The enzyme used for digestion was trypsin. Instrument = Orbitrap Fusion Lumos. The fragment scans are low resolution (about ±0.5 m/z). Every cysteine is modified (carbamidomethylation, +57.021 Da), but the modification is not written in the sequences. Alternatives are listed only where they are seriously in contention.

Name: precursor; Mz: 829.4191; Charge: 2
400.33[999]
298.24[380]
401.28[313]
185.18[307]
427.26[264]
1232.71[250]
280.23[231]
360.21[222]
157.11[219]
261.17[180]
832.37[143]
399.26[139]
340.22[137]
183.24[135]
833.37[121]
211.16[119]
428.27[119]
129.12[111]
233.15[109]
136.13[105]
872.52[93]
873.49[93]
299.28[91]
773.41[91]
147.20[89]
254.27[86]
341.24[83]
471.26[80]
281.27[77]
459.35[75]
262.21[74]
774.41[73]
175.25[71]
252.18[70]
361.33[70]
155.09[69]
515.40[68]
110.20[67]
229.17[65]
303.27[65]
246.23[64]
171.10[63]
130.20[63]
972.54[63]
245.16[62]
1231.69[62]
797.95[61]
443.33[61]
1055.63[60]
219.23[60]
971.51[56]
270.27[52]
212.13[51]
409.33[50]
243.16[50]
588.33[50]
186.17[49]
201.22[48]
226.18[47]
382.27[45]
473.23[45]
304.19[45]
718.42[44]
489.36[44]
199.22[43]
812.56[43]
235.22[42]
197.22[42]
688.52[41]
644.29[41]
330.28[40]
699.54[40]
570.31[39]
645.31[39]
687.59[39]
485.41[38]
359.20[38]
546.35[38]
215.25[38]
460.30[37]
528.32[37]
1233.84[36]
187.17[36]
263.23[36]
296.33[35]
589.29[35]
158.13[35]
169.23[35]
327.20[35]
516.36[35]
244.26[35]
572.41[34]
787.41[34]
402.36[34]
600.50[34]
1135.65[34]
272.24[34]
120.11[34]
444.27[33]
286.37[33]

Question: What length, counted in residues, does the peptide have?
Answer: Its length is 15 residues.

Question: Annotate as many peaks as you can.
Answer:
mz,ion
147.20,y1 +K
246.23,y2 +V
303.27,y3 +G
400.33,y4 +P
515.40,y5 +D
773.41,y7 +EE
872.52,y8 +V
971.51,y9 +V
1231.69,y11 +PY
185.18,b2 +SP
298.24,b3 +L
427.26,b4 +E
129.12,y1-H2O
382.27,y4-H2O
280.23,b3-H2O
409.33,b4-H2O
157.11,a2
270.27,a3
399.26,a4
136.13,imm(Y)
401.28,y4 M+1

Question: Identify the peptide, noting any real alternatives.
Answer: SPLEPYVVEEDPGVK
Confidence: 0.99

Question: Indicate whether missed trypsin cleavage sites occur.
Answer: The peptide contains none.

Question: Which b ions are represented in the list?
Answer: b2, b3 and b4.

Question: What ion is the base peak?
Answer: m/z 400.33 is y4: the last 4 residues (PGVK), charge 1+.